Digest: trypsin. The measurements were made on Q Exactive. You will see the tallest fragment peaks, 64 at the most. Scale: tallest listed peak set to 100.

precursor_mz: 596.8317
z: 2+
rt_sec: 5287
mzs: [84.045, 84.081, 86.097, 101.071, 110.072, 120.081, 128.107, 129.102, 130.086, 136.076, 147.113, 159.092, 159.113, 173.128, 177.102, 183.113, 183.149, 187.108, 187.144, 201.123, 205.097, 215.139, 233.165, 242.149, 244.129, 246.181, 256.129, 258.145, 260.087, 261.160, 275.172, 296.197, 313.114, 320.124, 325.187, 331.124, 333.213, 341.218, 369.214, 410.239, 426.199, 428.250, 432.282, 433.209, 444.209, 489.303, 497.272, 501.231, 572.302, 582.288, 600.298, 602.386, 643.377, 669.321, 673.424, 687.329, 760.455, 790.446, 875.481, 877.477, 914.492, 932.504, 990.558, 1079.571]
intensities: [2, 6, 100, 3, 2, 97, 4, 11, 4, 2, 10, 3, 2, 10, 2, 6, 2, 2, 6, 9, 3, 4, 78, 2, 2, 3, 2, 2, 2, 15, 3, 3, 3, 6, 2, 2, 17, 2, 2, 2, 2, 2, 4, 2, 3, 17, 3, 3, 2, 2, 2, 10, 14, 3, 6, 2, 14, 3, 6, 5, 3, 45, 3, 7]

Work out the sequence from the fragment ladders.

Neutral precursor mass: 1191.649 Da, from m/z 596.8317 at charge 2+.

y-ion ladder, read starting at the C-terminus, from H2O plus a proton (19.018):
y1 147.113: +128.095 = K
y2 246.181: +99.068 = V
y3 333.213: +87.032 = S
y4 432.282: +99.069 = V
y5 489.303: +57.021 = G
y6 602.386: +113.083 = L/I
y7 673.424: +71.038 = A
y8 760.455: +87.031 = S
y9 875.481: +115.026 = D
y10 932.504: +57.023 = G
y11 1079.571: +147.067 = F
MH+ minus the last y ion: 113.09 = L/I

b fragments, read from the N-terminus, starting with one proton (1.007):
b2 261.160: +260.153 = a gap consistent with F + L/I
b4 433.209: +172.049 = a gap consistent with D + G

Match: LFGDSALGVSVK, calculated mass 1191.650 Da. These steps cannot tell L from I.

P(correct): 0.99
Peak assignments:
imm. K-NH3	84.08
imm. L/I	86.10
imm. F	120.08
y1-H2O	129.10
y1-NH3	130.09
y1	147.11
int(VS-CO)	159.11
int(FG-CO)	177.10
int(VS)	187.11
int(FG)	205.10
a2	233.17
int(ALG)	242.15
int(GVS)	244.13
y2	246.18
int(GDS)	260.09
b2	261.16
int(FGD)	320.12
int(GDSA)	331.12
y3	333.21
int(ALGV)	341.22
y4	432.28
b4	433.21
y5	489.30
y6	602.39
y7	673.42
y8	760.46
y9	875.48
y10-H2O	914.49
y10	932.50
y11	1079.57